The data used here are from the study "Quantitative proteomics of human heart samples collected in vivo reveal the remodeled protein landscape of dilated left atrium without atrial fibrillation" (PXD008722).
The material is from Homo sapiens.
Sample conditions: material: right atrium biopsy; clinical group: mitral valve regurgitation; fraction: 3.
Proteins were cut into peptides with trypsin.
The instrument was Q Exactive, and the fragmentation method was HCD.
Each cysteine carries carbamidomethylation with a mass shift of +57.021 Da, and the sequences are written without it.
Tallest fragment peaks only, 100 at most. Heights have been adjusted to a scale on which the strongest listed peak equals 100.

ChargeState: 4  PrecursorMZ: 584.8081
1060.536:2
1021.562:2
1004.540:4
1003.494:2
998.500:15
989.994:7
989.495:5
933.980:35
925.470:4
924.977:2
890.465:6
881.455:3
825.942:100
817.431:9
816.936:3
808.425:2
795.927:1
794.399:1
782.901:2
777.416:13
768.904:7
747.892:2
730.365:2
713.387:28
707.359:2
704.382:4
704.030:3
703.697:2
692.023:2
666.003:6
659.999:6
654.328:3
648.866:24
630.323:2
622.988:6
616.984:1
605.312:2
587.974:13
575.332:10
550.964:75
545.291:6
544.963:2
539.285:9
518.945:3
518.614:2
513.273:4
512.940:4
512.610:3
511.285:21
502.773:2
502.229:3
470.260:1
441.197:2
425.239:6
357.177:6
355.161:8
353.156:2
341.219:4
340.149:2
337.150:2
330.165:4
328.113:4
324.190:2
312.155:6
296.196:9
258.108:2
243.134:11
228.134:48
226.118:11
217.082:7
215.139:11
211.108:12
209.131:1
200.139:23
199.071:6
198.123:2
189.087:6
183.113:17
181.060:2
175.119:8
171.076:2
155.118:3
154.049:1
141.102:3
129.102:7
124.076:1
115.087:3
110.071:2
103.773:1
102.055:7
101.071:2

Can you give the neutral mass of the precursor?
2335.203 Da; that is (m/z − 1.00728) times 4.

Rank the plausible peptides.
INLESEPQEFKPIGTAHNRR
P(correct): 99%
Next best: nothing close

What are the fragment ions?
825.94 [y14 2+], 550.96 [y14 3+], 228.13 [b2], 933.98 [y16 2+], 713.39 [y12 2+], 648.87 [y11 2+], 200.14 [a2], 511.29 [y9 2+], 998.50 [y17 2+], 777.42 [y13 2+], 211.11 [b2-NH3], 243.13 [int(LE)], 215.14 [int(LE-CO)], 226.12 [int(PQ)], 575.33 [y10 2+], 539.29 [b5-H2O], 817.43 [y14-NH3 2+], 355.16 [int(EPQ)], 175.12 [y1], 217.08 [int(ES)], 102.06 [immonium E], 989.99 [y17-NH3 2+], 768.90 [y13-NH3 2+], 189.09 [int(ES-CO)], 199.07 [int(ES-H2O)], 622.99 [y16 3+], 666.00 [y17 3+], 357.18 [int(NLE)], 890.47 [y15 2+], 312.16 [int(LES-H2O)], 989.50 [y17-H2O 2+], 1004.54 [y9-NH3], 704.38 [y12-H2O 2+], 341.22 [b3], 330.17 [int(LES)], 925.47 [y16-NH3 2+], 816.94 [y14-H2O 2+], 704.03 [y18 3+ isotope], 502.23 [int(PQEF)], 881.46 [y15-H2O 2+], 518.95 [y13 3+ isotope], 198.12 [int(PQ-CO)], 1021.56 [y9], 110.07 [immonium H], 502.77 [y9-NH3 2+], 518.61 [y13 3+], 703.70 [y18 3+], 337.15 [int(EPQ-H2O)], 782.90 [b14-H2O 2+], 630.32 [int(PQEFK)], 324.19 [b3-NH3], 924.98 [y16-H2O 2+], 101.07 [immonium Q], 1003.49 [b18 2+], 258.11 [int(QE)], 794.40 [y7-NH3], 470.26 [b4]

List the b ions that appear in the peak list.
b2, b3, b4 and b18.